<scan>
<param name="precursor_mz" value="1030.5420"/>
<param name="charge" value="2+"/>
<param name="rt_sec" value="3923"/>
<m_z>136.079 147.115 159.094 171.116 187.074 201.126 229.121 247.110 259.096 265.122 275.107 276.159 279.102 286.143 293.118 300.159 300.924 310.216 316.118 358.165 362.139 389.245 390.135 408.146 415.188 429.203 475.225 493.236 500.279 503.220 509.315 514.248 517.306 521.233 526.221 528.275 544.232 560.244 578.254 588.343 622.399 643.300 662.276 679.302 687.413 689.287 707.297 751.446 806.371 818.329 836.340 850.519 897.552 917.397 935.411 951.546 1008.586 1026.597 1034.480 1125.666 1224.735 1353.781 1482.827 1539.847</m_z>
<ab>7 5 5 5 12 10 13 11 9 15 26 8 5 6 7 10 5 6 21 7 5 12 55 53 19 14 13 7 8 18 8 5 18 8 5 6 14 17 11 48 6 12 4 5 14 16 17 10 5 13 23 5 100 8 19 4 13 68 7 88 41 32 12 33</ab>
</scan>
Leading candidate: EYDLGEEVVEPLVAQLEK
Conf.: 0.99
Chemical formula: C92H146N20O33
Calculated mass: 2059.0361 Da
Bonds covered: 15 of 17
Stretches of unproven order: E1-Y2, P11-L12
Annotation: 147.115 -> y1; 276.159 -> y2; 389.245 -> y3; 517.306 -> y4; 588.343 -> y5; 687.413 -> y6; 897.552 -> y8; 1026.597 -> y9; 1125.666 -> y10; 1224.735 -> y11; 1353.781 -> y12; 1482.827 -> y13; 1539.847 -> y14; 293.118 -> b2; 408.146 -> b3; 521.233 -> b4; 578.254 -> b5; 707.297 -> b6; 836.340 -> b7; 935.411 -> b8; 1034.480 -> b9; 500.279 -> y4-NH3; 1008.586 -> y9-H2O; 275.107 -> b2-H2O; 390.135 -> b3-H2O; 503.220 -> b4-H2O; 560.244 -> b5-H2O; 689.287 -> b6-H2O; 818.329 -> b7-H2O; 917.397 -> b8-H2O; 265.122 -> a2; 493.236 -> a4; 679.302 -> a6; 171.116 -> int(LG); 187.074 -> int(GE); 201.126 -> int(DL-CO); 229.121 -> int(DL); 259.096 -> int(EE); 279.102 -> int(YD); 286.143 -> int(DLG); 300.159 -> int(LGE); 310.216 -> int(PLV); 316.118 -> int(GEE); 358.165 -> int(EEV); 415.188 -> int(DLGE); 429.203 -> int(LGEE); 509.315 -> int(PLVAQ); 622.399 -> int(PLVAQL); 136.079 -> imm(Y)

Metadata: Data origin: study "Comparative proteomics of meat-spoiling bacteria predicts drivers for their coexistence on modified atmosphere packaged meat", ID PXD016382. Experimental condition: material: bacterial cells; medium: meat simulation medium; time: exponential growth phase. Proteins were cut into peptides with trypsin. Mass spectrometer: Q Exactive HF-X. Fragmentation method: HCD.